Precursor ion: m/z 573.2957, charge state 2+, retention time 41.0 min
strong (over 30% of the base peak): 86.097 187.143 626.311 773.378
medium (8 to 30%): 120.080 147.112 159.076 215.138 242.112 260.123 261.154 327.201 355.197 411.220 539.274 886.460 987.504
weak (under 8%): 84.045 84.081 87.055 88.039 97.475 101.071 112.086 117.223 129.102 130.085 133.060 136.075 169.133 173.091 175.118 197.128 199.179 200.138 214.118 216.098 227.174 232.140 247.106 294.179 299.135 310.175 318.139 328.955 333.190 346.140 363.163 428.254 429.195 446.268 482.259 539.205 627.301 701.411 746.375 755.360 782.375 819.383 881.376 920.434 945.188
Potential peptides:
#1 SATLFSGATYK	very strong, 99%
Modifications: none; Elemental formula: C52H80N12O17; Theoretical neutral mass: 1144.5764 Da; Bonds covered: 9 of 10; Precursor neutral mass: 1144.577 Da
Fragment annotation:
| m/z | ion |
|---|---|
| 84.081 | imm(K-NH3) |
| 86.097 | imm(L/I) |
| 120.080 | imm(F) |
| 129.102 | y1-H2O |
| 130.085 | y1-NH3 |
| 136.075 | imm(Y) |
| 147.112 | y1 |
| 159.076 | b2 |
| 173.091 | internal AT |
| 187.143 | internal TL-CO |
| 197.128 | internal TL-H2O |
| 215.138 | internal TL |
| 216.098 | internal SGA |
| 242.112 | b3-H2O |
| 260.123 | b3 |
| 310.175 | y2 |
| 355.197 | b4-H2O |
| 363.163 | internal FSGA |
| 411.220 | y3 |
| 482.259 | y4 |
| 539.274 | y5 |
| 626.311 | y6 |
| 773.378 | y7 |
| 886.460 | y8 |
| 987.504 | y9 |

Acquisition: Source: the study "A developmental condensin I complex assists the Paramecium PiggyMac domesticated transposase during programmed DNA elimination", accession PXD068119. The sample comes from Paramecium tetraurelia. enzyme=trypsin. The experiment used timsTOF Pro 2 as its mass spectrometer.